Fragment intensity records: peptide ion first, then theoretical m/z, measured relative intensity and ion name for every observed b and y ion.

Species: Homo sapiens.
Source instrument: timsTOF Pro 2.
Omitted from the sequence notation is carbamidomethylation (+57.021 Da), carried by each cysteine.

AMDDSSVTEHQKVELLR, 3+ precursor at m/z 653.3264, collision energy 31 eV
[
- 943.967 = 395 "y16++"
- 885.552 = 233 "y7"
- 878.447 = 999 "y15++"
- 820.934 = 191 "y14++"
- 763.420 = 395 "y13++"
- 757.493 = 225 "y6"
- 706.271 = 333 "b7"
- 676.388 = 354 "y11++"
- 629.398 = 279 "y5"
- 626.854 = 254 "y10++"
- 576.330 = 237 "y9++"
- 511.809 = 329 "y8++"
]

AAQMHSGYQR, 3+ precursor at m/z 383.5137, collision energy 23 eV
[
- 878.394 = 257 "y7"
- 747.353 = 549 "y6"
- 610.294 = 999 "y5"
- 539.248 = 695 "y9++"
- 539.240 = 422 "b5"
- 523.262 = 511 "y4"
- 503.730 = 289 "y8++"
- 466.241 = 174 "y3"
- 439.701 = 209 "y7++"
- 374.180 = 441 "y6++"
- 271.140 = 159 "b3"
]

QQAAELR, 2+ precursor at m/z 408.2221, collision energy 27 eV
[
- 687.378 = 287 "y6"
- 641.325 = 111 "b6"
- 559.320 = 999 "y5"
- 488.283 = 381 "y4"
- 417.246 = 449 "y3"
- 288.203 = 171 "y2"
]

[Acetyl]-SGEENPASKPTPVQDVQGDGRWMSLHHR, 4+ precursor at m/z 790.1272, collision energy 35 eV
[
- 1336.638 = 295 "b13"
- 1172.590 = 276 "y20++"
- 1140.517 = 597 "b11"
- 1108.542 = 534 "y19++"
- 1096.514 = 289 "b21++"
- 1060.016 = 276 "y18++"
- 1018.464 = 377 "b20++"
- 1009.492 = 641 "y17++"
- 960.966 = 553 "y16++"
- 942.416 = 289 "b9"
- 911.432 = 817 "y15++"
- 903.929 = 390 "b17++"
- 847.402 = 565 "y14++"
- 814.321 = 126 "b8"
- 790.365 = 811 "b15++"
- 789.889 = 873 "y13++"
- 740.355 = 999 "y12++"
- 732.852 = 521 "b14++"
- 727.289 = 528 "b7"
- 676.325 = 264 "y11++"
- 656.252 = 327 "b6"
- 619.288 = 565 "b12++"
- 590.301 = 452 "y9++"
- 559.199 = 402 "b5"
- 520.238 = 547 "b10++"
- 471.712 = 320 "b9++"
- 449.237 = 302 "y3"
- 445.157 = 308 "b4"
- 316.114 = 484 "b3"
]

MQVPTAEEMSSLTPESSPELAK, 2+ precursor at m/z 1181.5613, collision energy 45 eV
[
- 1605.768 = 250 "y15"
- 1405.634 = 774 "b13"
- 1304.586 = 899 "b12"
- 1258.652 = 487 "y12"
- 1171.620 = 724 "y11"
- 1104.470 = 599 "b10"
- 1058.536 = 425 "y10"
- 1017.438 = 125 "b9"
- 957.489 = 687 "y9"
- 886.398 = 849 "b8"
- 860.436 = 125 "y8"
- 757.355 = 999 "b7"
- 731.393 = 387 "y7"
- 628.312 = 937 "b6"
- 557.329 = 287 "y5"
- 557.275 = 562 "b5"
- 359.175 = 137 "b3"
]

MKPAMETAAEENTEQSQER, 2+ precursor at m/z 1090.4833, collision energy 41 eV
[
- 1249.529 = 413 "y10"
- 1189.523 = 172 "b11"
- 860.400 = 551 "b8"
- 688.316 = 551 "b6"
- 647.311 = 999 "y5"
- 559.273 = 207 "b5"
- 519.252 = 758 "y4"
]

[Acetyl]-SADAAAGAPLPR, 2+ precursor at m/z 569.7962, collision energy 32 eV
[
- 1009.543 = 31 "y11"
- 938.505 = 115 "y10"
- 823.478 = 109 "y9"
- 754.337 = 31 "b9"
- 752.441 = 789 "y8"
- 681.404 = 812 "y7"
- 657.284 = 49 "b8"
- 610.367 = 999 "y6"
- 586.247 = 90 "b7"
- 553.346 = 141 "y5"
- 529.225 = 144 "b6"
- 482.309 = 294 "y4"
- 458.188 = 323 "b5"
- 387.151 = 290 "b4"
- 385.256 = 97 "y3"
- 316.114 = 242 "b3"
- 272.172 = 130 "y2"
]

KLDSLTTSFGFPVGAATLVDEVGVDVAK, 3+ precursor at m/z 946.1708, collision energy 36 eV
[
- 1315.710 = 537 "y13"
- 1244.673 = 462 "y12"
- 1203.134 = 512 "b24++"
- 1197.615 = 824 "b11"
- 1153.599 = 599 "b23++"
- 1143.626 = 450 "y11"
- 1125.089 = 637 "b22++"
- 1075.554 = 500 "b21++"
- 1030.542 = 262 "y10"
- 1011.033 = 887 "b20++"
- 953.520 = 762 "b19++"
- 931.473 = 861 "y9"
- 847.443 = 549 "b17++"
- 846.457 = 587 "b8"
- 820.449 = 999 "y17++"
- 816.446 = 749 "y8"
- 725.882 = 462 "b14++"
- 693.877 = 437 "y14++"
- 658.359 = 412 "y13++"
- 647.838 = 287 "b12++"
- 588.335 = 724 "y6"
- 572.316 = 674 "y11++"
- 531.314 = 974 "y5"
- 432.245 = 674 "y4"
]

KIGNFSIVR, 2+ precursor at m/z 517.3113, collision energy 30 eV
[
- 905.520 = 999 "y8"
- 859.504 = 150 "b8"
- 792.436 = 206 "y7"
- 760.435 = 53 "b7"
- 647.351 = 48 "b6"
- 560.319 = 87 "b5"
- 474.303 = 138 "y4"
- 387.271 = 186 "y3"
- 274.187 = 215 "y2"
- 242.186 = 191 "b2"
]

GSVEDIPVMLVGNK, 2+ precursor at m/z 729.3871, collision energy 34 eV
[
- 1214.645 = 85 "y11"
- 1197.618 = 67 "b12"
- 1140.597 = 60 "b11"
- 1085.602 = 122 "y10"
- 1041.529 = 71 "b10"
- 970.575 = 82 "y9"
- 928.444 = 146 "b9"
- 857.491 = 999 "y8"
- 797.404 = 42 "b8"
- 760.439 = 99 "y7"
- 698.336 = 71 "b7"
- 661.370 = 156 "y6"
- 601.283 = 417 "b6"
- 530.330 = 104 "y5"
- 488.199 = 256 "b5"
- 417.246 = 110 "y4"
- 373.172 = 99 "b4"
- 318.177 = 65 "y3"
]

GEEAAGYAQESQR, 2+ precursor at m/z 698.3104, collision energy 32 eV
[
- 1209.549 = 113 "y11"
- 1093.443 = 200 "b11"
- 1080.507 = 297 "y10"
- 1009.470 = 507 "y9"
- 1006.411 = 400 "b10"
- 938.433 = 999 "y8"
- 881.411 = 287 "y7"
- 877.369 = 312 "b9"
- 749.310 = 205 "b8"
- 718.348 = 850 "y6"
- 678.273 = 359 "b7"
- 647.311 = 405 "y5"
- 519.252 = 384 "y4"
- 515.210 = 968 "b6"
- 458.188 = 210 "b5"
- 390.210 = 230 "y3"
- 387.151 = 200 "b4"
- 316.114 = 312 "b3"
]